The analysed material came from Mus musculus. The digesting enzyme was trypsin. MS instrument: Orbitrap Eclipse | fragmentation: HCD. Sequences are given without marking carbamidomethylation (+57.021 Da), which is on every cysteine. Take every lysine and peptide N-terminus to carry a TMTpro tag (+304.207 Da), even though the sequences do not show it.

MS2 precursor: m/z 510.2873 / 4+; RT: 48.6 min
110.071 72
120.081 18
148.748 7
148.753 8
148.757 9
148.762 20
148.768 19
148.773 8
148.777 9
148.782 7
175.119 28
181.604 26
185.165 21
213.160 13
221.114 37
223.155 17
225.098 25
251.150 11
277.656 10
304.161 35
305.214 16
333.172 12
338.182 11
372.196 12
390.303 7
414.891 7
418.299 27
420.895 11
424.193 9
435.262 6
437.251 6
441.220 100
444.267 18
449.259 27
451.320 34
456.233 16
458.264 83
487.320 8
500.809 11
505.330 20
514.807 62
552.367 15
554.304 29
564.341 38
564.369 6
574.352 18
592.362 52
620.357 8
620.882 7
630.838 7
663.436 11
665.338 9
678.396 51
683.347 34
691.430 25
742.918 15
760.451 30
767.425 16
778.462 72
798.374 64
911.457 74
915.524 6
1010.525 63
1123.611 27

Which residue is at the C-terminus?
It is arginine (R).

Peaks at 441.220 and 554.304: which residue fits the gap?
Delta = 113.084; match: leucine or isoleucine (L/I) (residue mass 113.084).

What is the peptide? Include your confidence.
LSSVSHIVLDEIHER
Reliability: confident

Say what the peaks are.
imm. H	110.07
y1	175.12
int(IV-CO)	185.17
int(IV)	213.16
y3++	221.11
int(HI-CO)	223.16
int(SH)	225.10
int(HI)	251.15
y4++	277.66
y2	304.16
cleaved tag	305.21
y5-H2O++	333.17
int(SHI)	338.18
a1	390.30
b1	418.30
y10+++	420.90
y3-NH3	424.19
int(VSHI)	437.25
y3	441.22
b6-H2O++	449.26
y7++	456.23
b6++	458.26
b2-H2O	487.32
b2	505.33
b7++	514.81
y4	554.30
b8++	564.34
a3	564.37
b3-H2O	574.35
b3	592.36
b9++	620.88
y10++	630.84
a4	663.44
y5-H2O	665.34
b10++	678.40
y5	683.35
b4	691.43
b11++	742.92
b5-H2O	760.45
b5	778.46
y6	798.37
y7	911.46
b6	915.52
y8	1010.53
y9	1123.61